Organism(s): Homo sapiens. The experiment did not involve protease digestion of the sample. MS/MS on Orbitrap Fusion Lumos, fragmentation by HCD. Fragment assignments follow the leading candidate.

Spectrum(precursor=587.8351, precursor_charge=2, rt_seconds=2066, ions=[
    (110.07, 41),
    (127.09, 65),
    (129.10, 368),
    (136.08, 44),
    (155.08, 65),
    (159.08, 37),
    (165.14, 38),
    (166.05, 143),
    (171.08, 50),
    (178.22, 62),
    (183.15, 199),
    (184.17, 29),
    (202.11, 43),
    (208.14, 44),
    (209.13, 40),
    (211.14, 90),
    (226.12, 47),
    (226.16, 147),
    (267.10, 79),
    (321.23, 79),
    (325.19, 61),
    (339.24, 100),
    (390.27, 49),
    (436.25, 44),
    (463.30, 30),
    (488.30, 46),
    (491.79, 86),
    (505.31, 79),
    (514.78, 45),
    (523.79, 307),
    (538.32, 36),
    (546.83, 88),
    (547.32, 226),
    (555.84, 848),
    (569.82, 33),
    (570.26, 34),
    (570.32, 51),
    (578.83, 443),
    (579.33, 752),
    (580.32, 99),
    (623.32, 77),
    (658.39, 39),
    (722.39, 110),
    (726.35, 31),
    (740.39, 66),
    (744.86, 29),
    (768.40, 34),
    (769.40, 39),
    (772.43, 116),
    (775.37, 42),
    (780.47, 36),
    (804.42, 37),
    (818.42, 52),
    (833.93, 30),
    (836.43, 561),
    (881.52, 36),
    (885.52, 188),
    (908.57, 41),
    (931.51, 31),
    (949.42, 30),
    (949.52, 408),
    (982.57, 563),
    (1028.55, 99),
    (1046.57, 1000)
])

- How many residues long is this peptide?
  The peptide has 10 residues.

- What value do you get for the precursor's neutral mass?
  That works out to 1173.656 Da: (m/z − 1.00728) × 2.

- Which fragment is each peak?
  y1 at 166.05, y2 at 267.10, y5 at 623.32, y6 at 722.39, y7 at 836.43, y8 at 949.52, y9 at 1046.57, y9^2 at 523.79, b2 at 226.16, b3 at 339.24, b8 at 908.57, b9^2 at 505.31, y6-64 at 658.39, y7-64 at 772.43, y7-18 at 818.42, y8-64 at 885.52, y8-18 at 931.51, y9-64 at 982.57, y9-18 at 1028.55, y9-64^2 at 491.79, y9-18^2 at 514.78, b2-18 at 208.14, b2-17 at 209.13, b3-18 at 321.23, b4-17 at 436.25, parent-64^2 at 555.84, parent-18^2 at 578.83, parent-17^2 at 579.33, int(PI-28) at 183.15, int(PI) at 211.14, int(PIN) at 325.19

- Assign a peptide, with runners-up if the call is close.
  KPINVRVTTM(+15.99) 0.99

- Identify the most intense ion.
  m/z 1046.57 is identified as y9, representing the last 9 residues (PINVRVTTM), charge 1+.

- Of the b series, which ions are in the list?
  b2, b3, b8 and b9.